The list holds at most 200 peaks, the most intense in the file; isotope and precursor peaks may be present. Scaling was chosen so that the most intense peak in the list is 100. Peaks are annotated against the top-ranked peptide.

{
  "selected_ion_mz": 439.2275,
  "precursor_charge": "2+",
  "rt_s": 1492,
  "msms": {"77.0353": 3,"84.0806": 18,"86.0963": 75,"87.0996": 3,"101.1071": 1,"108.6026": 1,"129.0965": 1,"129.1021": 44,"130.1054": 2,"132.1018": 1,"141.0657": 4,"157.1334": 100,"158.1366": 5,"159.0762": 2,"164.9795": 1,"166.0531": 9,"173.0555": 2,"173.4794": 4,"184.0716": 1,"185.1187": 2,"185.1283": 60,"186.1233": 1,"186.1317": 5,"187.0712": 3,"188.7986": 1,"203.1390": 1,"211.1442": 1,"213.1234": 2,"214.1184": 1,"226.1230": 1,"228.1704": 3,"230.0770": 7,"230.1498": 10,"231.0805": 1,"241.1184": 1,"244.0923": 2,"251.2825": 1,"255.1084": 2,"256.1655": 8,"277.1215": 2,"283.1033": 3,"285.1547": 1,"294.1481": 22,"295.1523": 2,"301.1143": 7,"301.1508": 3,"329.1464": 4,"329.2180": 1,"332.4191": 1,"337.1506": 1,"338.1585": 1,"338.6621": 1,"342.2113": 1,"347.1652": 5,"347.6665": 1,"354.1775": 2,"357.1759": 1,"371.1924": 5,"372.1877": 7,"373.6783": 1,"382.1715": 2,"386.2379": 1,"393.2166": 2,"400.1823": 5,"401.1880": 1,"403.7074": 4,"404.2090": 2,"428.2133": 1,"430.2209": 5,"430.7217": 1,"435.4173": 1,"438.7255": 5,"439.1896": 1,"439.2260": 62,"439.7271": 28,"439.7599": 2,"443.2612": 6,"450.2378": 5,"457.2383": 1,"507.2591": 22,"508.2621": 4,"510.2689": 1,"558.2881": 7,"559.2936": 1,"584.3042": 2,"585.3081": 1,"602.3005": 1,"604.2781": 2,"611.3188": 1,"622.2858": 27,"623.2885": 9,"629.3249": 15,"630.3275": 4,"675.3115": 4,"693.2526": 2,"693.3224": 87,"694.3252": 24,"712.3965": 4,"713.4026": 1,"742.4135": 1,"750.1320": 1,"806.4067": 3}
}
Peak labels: imm(K-NH3) = 84.0806 | imm(L/I) = 86.0963 | imm(L/I) isotope = 87.0996 | imm(K) = 101.1071 | a(2) = 157.1334 | a(2) isotope = 158.1366 | internal AD-CO = 159.0762 | y(1) = 166.0531 | internal DG = 173.0555 | b(2) = 185.1283 | b(2) isotope = 186.1317 | internal AD = 187.0712 | internal GGV = 214.1184 | a(3) = 228.1704 | internal DGG = 230.0770 | y(2)-CH4SO = 230.1498 | internal DGG isotope = 231.0805 | internal ADG = 244.0923 | b(3) = 256.1655 | y(2)-NH3 = 277.1215 | y(2) = 294.1481 | y(2) isotope = 295.1523 | internal ADGG = 301.1143 | internal DGGV = 329.1464 | y(3)-CH4SO = 329.2180 | y(7)-H2O^2 = 338.1585 | internal GGVK = 342.2113 | y(7)^2 = 347.1652 | y(7)^2 isotope = 347.6665 | internal LADG = 357.1759 | b(4) = 371.1924 | y(4)-CH4SO = 386.2379 | y(3) = 393.2166 | y(8)^2 = 403.7074 | y(8)^2 isotope = 404.2090 | b(5) = 428.2133 | parent-H2O^2 = 430.2209 | parent-H2O^2 isotope = 430.7217 | parent^2 = 439.2260 | parent^2 isotope = 439.7271 | y(5)-CH4SO = 443.2612 | y(4) = 450.2378 | y(5) = 507.2591 | y(5) isotope = 508.2621 | y(6)-CH4SO = 558.2881 | y(6)-CH4SO isotope = 559.2936 | b(7) = 584.3042 | b(7) isotope = 585.3081 | y(6)-H2O = 604.2781 | y(6) = 622.2858 | y(6) isotope = 623.2885 | y(7)-CH4SO = 629.3249 | y(7)-CH4SO isotope = 630.3275 | y(7)-H2O = 675.3115 | y(7) = 693.3224 | y(7) isotope = 694.3252 | b(8) = 712.3965 | b(8) isotope = 713.4026 | y(8)-CH4SO = 742.4135 | y(8) = 806.4067
Top candidate: ALADGGVKM(ox) (99%)
Modifications: oxidation on M9 | Molecular formula: C36H64N10O13S | Monoisotopic mass: 876.4375 Da | Bonds covered: 8 of 8 | Measured neutral mass: 876.440 Da | Order not fixed by the main ion series: none

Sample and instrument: The biological source of the sample is Homo sapiens. Sample details: run type: fraction series; strain: SK-N-MC expressing HLA-A*02:01; material: cells; health: Ewing sarcoma; treatment: interferon gamma; dose: 100 IU/mL; time: 24 h; extract: HLA class I peptides (bb7.2 immunoprecipitation); fraction: 4. The analysis was done without digesting the sample with a protease. The spectra come from Orbitrap Fusion, and fragmentation was by HCD.